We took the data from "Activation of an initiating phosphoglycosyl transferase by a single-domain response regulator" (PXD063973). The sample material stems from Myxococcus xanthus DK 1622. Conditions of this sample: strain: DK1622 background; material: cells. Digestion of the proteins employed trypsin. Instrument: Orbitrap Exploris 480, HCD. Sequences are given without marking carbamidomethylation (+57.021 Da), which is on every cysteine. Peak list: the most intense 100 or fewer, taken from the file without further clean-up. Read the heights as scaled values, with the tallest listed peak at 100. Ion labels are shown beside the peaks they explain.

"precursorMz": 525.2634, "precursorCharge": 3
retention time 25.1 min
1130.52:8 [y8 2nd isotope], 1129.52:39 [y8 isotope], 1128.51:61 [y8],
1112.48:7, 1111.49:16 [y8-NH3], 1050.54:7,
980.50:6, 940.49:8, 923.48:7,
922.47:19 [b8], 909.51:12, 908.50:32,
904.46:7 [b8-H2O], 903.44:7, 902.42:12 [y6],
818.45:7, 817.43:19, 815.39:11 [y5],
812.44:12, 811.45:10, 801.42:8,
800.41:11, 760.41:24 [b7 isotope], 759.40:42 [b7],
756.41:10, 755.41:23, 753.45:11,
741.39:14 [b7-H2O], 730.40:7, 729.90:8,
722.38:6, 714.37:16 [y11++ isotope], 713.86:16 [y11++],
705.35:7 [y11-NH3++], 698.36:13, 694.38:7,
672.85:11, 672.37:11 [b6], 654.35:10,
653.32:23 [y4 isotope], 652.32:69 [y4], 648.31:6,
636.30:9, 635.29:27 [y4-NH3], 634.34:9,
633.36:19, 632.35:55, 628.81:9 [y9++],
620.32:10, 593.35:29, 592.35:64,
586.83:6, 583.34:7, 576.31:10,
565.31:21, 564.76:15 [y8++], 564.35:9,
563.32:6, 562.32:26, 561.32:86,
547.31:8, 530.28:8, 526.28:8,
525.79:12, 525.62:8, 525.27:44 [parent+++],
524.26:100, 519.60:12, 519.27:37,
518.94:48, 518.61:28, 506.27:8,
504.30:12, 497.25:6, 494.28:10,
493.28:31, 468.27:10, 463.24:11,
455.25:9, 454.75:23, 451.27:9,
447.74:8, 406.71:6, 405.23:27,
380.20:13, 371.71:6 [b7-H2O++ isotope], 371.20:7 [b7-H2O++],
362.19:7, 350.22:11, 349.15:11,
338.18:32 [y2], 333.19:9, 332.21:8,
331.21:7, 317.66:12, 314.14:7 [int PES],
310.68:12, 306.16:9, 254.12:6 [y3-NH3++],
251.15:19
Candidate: FGLKPESYQWYR, very strong, 99%
Molecular formula: C76H104N18O19; Theoretical neutral mass: 1572.7725 Da; Matched intensity: 32%; Protein: Asparagine--tRNA ligase (asnS, Q1DA04); Organism: Myxococcus xanthus